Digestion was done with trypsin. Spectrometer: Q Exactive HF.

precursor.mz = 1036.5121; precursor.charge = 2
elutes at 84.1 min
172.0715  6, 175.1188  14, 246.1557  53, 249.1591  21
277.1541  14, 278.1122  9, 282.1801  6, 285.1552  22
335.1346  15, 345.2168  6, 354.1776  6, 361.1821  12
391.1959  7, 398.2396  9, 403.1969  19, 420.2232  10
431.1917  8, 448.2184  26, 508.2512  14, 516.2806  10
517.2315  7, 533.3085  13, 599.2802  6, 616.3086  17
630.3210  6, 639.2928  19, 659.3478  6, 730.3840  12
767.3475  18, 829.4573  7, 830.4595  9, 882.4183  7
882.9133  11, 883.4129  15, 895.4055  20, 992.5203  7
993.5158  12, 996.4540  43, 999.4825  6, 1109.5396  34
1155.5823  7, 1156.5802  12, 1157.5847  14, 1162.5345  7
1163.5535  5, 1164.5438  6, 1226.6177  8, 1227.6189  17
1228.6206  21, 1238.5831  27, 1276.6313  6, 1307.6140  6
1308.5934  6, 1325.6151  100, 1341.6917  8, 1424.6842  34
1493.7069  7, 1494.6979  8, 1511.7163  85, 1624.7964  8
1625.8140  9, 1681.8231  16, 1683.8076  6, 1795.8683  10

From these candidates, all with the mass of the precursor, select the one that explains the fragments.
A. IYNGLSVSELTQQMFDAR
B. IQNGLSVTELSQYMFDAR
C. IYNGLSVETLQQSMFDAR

Answer: A (IYNGLSVSELTQQMFDAR). b and y ions matched in the spectrum: 19 for A, 5 for B and 14 for C.

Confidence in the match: 99%
Fragment ions: 1325.62 (y11); 1511.72 (y13); 246.16 (y2); 996.45 (y8); 1424.68 (y12); 1109.54 (y9); 1238.58 (y10); 448.22 (b4); 285.16 (int(NGL)); 249.16 (a2); 895.41 (y7); 639.29 (y5); 767.35 (y6); 1681.82 (y15); 335.13 (int(YNG)); 508.25 (y4); 175.12 (y1); 277.15 (b2); 361.18 (y3); 1795.87 (y16); 420.22 (a4); 278.11 (int(YN)); 1494.70 (y13-NH3); 431.19 (b4-NH3); 1624.80 (y14); 391.20 (b3); 1493.71 (y13-H2O); 1308.59 (y11-NH3); 172.07 (int(NG)); 1307.61 (y11-H2O); 630.32 (b6-H2O)